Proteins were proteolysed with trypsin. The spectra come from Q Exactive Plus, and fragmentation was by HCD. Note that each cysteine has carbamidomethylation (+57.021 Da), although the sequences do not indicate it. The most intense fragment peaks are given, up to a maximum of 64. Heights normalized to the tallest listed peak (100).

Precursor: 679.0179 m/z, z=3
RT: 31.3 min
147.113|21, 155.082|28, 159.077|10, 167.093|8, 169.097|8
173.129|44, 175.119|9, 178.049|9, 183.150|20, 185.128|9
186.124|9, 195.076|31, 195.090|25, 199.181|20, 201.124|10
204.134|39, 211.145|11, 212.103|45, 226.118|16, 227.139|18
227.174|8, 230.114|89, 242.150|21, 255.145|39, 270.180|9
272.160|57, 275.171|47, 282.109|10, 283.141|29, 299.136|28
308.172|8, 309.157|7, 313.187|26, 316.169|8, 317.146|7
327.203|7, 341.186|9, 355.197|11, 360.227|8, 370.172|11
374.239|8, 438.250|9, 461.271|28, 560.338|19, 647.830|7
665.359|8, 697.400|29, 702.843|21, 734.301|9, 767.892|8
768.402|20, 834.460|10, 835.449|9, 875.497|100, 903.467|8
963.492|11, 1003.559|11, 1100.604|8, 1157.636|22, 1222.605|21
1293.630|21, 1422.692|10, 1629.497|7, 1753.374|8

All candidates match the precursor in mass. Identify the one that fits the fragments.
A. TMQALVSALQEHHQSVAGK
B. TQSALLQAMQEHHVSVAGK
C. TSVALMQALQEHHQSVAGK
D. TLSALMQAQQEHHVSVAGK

It is B, TQSALLQAMQEHHVSVAGK. Ion types: b and y; matched: 5 for A, 15 for B, 5 for C and 9 for D.

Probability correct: 0.99
Peak annotations: 147.113 y1+, 204.134 y2+, 275.171 y3+, 374.239 y4+, 461.271 y5+, 560.338 y6+, 697.400 y7+, 834.460 y8+, 963.492 y9+, 1222.605 y11+, 1293.630 y12+, 767.892 y14++, 903.467 y17++, 230.114 b2+, 317.146 b3+, 186.124 y2-H2O+, 272.160 y6-NH3++, 702.843 y13-NH3++, 212.103 b2-H2O+, 299.136 b3-H2O+, 370.172 b4-H2O+, 159.077 int SA, 185.128 int AL, 199.181 int LL-CO, 227.174 int LL, 242.150 int LQ, 313.187 int LQA